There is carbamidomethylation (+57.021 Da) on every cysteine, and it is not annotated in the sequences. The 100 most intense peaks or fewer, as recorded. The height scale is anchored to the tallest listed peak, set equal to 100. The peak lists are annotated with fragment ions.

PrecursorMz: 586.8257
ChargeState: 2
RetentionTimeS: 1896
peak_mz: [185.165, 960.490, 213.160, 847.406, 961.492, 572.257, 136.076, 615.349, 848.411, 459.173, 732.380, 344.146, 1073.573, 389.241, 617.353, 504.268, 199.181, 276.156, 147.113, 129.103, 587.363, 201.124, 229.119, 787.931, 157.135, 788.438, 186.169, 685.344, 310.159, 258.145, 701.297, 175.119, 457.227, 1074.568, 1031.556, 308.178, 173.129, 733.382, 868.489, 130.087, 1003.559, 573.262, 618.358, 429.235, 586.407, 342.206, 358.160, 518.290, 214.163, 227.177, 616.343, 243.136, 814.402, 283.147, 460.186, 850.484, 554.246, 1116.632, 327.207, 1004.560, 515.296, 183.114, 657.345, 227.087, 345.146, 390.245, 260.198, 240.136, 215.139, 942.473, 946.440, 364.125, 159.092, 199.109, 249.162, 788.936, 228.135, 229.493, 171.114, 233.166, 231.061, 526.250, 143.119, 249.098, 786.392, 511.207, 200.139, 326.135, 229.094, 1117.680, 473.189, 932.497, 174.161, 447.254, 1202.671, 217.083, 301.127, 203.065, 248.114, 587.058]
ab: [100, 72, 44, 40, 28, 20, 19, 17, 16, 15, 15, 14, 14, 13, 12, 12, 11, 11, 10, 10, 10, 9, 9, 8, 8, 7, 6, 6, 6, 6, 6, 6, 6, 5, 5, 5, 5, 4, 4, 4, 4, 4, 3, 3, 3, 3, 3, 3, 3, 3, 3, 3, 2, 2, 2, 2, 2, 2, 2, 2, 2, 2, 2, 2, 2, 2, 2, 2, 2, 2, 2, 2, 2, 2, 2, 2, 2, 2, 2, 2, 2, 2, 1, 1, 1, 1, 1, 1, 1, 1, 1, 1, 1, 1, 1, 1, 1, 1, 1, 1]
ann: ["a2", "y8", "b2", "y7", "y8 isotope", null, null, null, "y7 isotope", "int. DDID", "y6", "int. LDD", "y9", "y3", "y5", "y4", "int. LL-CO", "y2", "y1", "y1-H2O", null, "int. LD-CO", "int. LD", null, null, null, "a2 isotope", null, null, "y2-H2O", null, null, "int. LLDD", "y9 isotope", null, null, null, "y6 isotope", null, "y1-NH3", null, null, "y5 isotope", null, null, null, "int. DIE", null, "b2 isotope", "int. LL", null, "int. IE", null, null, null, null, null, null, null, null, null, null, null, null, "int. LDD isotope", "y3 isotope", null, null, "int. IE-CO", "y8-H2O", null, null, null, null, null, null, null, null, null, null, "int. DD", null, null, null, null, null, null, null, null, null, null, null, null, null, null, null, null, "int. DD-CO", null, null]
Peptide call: VLLDDIDIEK (almost certain, 99%)
Molecular formula: C52H89N11O19
Backbone bonds with an ion: 9 of 9
Order not fixed by the main ion series: none

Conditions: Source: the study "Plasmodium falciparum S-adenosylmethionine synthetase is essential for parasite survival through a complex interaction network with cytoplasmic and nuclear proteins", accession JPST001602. Sample conditions: organism: Plasmodium falciparum; strain: NF54; extract: streptavidin pull-down of biotinylated proteins; method: nanoLC-MS/MS Orbitrap Exploris 480 DDA positive mode. The protease used was trypsin. Precursors were fragmented using HCD.